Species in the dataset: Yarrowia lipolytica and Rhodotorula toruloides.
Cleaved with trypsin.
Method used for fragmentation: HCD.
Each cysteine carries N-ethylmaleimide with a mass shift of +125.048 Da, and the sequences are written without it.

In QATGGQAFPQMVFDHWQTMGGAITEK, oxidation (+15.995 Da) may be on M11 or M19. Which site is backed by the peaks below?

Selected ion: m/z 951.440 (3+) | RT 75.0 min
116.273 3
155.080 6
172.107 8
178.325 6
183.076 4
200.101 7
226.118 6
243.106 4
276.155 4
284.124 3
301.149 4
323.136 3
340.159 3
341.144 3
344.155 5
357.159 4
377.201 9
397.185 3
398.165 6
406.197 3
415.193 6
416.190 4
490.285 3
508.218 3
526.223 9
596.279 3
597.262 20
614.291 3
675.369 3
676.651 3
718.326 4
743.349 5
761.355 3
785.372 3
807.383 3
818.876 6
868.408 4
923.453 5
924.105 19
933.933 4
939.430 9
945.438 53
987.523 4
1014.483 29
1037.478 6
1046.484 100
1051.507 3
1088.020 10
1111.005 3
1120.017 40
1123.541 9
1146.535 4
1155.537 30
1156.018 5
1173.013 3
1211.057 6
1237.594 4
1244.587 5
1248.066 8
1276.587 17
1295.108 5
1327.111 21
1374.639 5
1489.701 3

Placement on M19 fits y14++ at 818.876, y9+ at 923.453 and y12+ at 1374.639; placement on M11 does not. It is on M19, making the peptide QATGGQAFPQMVFDHWQTM(+15.99)GGAITEK.

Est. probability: 99%
Identified fragments: 172.107 a2+ | 183.076 b2-NH3+ | 200.101 b2+ | 226.118 internal PQ | 243.106 internal GGQ | 276.155 y2+ | 284.124 b3-NH3+ | 301.149 b3+ | 340.159 b4-H2O+ | 341.144 b4-NH3+ | 344.155 internal TGGQ | 357.159 internal PQM | 377.201 y3+ | 397.185 b5-H2O+ | 398.165 b5-NH3+ | 415.193 b5+ | 416.190 internal WQT | 490.285 y4+ | 526.223 b6-NH3+ | 596.279 b7-H2O+ | 597.262 b7-NH3+ | 614.291 b7+ | 675.369 y7+ | 718.326 internal PQMVFD | 743.349 b8-H2O+ | 761.355 b8+ | 818.876 y14++ | 868.408 y15++ | 923.453 y9+ | 933.933 y16++ | 945.438 precursor-H2O+++ | 1014.483 y18-CH4SO++ | 1037.478 y18-H2O++ | 1046.484 y18++ | 1051.507 y10+ | 1088.020 y19-CH4SO++ | 1111.005 y19-H2O++ | 1120.017 y19++ | 1123.541 y20-CH4SO++ | 1146.535 y20-H2O++ | 1155.537 y20++ | 1173.013 b22-H2O++ | 1211.057 y21-NH3++ | 1237.594 y11+ | 1244.587 y23-CH4SO++ | 1248.066 y22++ | 1276.587 y23++ | 1295.108 y24-CH4SO++ | 1327.111 y24++ | 1374.639 y12+